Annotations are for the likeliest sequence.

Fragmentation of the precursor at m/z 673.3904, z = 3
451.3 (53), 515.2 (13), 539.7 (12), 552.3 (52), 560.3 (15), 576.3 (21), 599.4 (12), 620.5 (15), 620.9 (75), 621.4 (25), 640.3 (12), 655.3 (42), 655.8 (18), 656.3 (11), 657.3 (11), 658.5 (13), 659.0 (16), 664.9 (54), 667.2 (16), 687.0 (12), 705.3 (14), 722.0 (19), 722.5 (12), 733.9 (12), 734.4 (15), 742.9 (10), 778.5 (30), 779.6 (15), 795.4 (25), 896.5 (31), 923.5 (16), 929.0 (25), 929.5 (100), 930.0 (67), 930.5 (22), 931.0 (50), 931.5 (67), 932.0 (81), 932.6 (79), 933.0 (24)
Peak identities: [(451.3, "y1"), (515.2, "y6²⁺"), (552.3, "y2"), (576.3, "b3"), (620.9, "b9²⁺"), (705.3, "b4"), (722.0, "y10²⁺"), (733.9, "b11²⁺"), (778.5, "y4")]
Interpretation: [+304.2071]-GVDEATIIDILTK[+304.2071] and a sodium ion in place of a proton (+21.982 Da), position not fixed by the fragments
Confidence: very likely, 90%

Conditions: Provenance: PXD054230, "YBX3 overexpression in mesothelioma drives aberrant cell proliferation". Origin (species): Homo sapiens. Recorded for this sample: material: cultured cells; mixed conditions: mesothelioma patient-derived cell lines 7T, 8T, 13T and healthy primary control cells. The proteins underwent trypsin digestion. Instrument: Orbitrap Fusion Lumos, CID. MS2 resolution: low (0.5 m/z tolerance).